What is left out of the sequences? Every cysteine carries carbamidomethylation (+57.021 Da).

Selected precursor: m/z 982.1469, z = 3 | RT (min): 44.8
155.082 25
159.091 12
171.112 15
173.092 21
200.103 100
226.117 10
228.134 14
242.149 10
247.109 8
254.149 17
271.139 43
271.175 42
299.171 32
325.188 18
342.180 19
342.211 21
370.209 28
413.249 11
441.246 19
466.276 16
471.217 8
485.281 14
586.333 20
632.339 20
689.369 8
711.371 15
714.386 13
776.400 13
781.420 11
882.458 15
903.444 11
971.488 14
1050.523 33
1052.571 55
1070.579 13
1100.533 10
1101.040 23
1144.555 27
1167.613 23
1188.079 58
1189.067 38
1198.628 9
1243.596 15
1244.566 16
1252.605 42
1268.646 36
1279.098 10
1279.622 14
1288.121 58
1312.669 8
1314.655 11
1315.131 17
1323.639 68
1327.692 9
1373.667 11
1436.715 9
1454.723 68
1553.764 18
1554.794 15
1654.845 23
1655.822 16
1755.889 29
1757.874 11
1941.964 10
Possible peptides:
* GAAVAAESSTGTWTTVWTDGLTSLDRYK - secure
Mods: none
Calculated monoisotopic mass: 2943.4250 Da
Precursor error: -2.1 ppm
Cleavages seen: 16 of 27
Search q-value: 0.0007
Specificity: one end was not made by the enzyme
Residues whose order the peaks leave open: G1-A3, G11-T12, T15-V16, T18-D19, G20-T22, S23-D25, R26-K28
Peaks accounted for: 466.276 is y3, 781.420 is y6, 1052.571 is y9, 1268.646 is y11, 1454.723 is y12, 1654.845 is y14, 1755.889 is y15, 1941.964 is y16, 971.488 is y16++, 1050.523 is y18++, 1101.040 is y19++, 1144.555 is y20++, 1188.079 is y21++, 1252.605 is y22++, 1288.121 is y23++, 1323.639 is y24++, 200.103 is b3, 299.171 is b4, 370.209 is b5, 441.246 is b6, 1436.715 is y12-H2O, 1243.596 is y22-H2O++, 1315.131 is y24-NH3++, 271.175 is a4, 342.211 is a5, 413.249 is a6, 171.112 is int(AV), 242.149 is int(AAV), 159.091 is W immonium

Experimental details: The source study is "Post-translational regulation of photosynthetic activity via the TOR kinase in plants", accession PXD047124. The origin of the sample is Nicotiana benthamiana. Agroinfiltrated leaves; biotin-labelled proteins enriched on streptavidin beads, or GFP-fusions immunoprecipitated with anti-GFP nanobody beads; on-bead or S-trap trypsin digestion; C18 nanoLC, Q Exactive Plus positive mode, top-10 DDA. Sample details: material: leaf; treatment: AZD-8055 (TOR inhibitor); dose: 10 µM. Protease used: trypsin. How were the ions fragmented? By HCD.